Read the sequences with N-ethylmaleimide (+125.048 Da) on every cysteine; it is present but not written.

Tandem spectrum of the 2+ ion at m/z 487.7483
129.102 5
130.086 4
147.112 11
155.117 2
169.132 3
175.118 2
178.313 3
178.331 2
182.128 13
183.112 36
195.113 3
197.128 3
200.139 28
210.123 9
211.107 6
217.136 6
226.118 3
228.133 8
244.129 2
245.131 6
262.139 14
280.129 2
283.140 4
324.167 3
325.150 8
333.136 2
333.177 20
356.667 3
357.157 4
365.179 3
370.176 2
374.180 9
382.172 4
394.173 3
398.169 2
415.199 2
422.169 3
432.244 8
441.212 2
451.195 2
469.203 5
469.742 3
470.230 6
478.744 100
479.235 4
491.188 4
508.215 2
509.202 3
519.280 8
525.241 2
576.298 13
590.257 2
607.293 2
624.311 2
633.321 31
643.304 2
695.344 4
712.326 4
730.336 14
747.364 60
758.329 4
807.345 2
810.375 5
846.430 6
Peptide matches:
1. QVNGGSVADK: 99%
Modifications: none | Backbone bonds with an ion: 9 of 9 | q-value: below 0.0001 | Cleavage: one end was not made by the enzyme
Fragment assignments:
| m/z | ion |
|---|---|
| 129.102 | y1-H2O |
| 130.086 | y1-NH3 |
| 147.112 | y1 |
| 200.139 | a2 |
| 210.123 | b2-H2O |
| 211.107 | b2-NH3 |
| 228.133 | b2 |
| 244.129 | y2-H2O |
| 262.139 | y2 |
| 324.167 | b3-H2O |
| 325.150 | b3-NH3 |
| 333.177 | y3 |
| 365.179 | y8-H2O^2 |
| 374.180 | y8^2 |
| 382.172 | b4-NH3 |
| 432.244 | y4 |
| 478.744 | precursor-H2O^2 |
| 479.235 | precursor-NH3^2 |
| 519.280 | y5 |
| 525.241 | b6-H2O |
| 576.298 | y6 |
| 624.311 | b7-H2O |
| 633.321 | y7 |
| 695.344 | b8-H2O |
| 730.336 | y8-NH3 |
| 747.364 | y8 |
| 810.375 | b9-H2O |
| 846.430 | y9 |

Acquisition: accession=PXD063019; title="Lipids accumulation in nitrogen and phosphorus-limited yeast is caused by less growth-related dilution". Species listed for the study: Yarrowia lipolytica and Rhodotorula toruloides. Sample conditions: strain: IFO0880; material: cells; method: label-free data-dependent acquisition, Orbitrap Fusion Lumos. The digesting enzyme was trypsin. These are HCD spectra.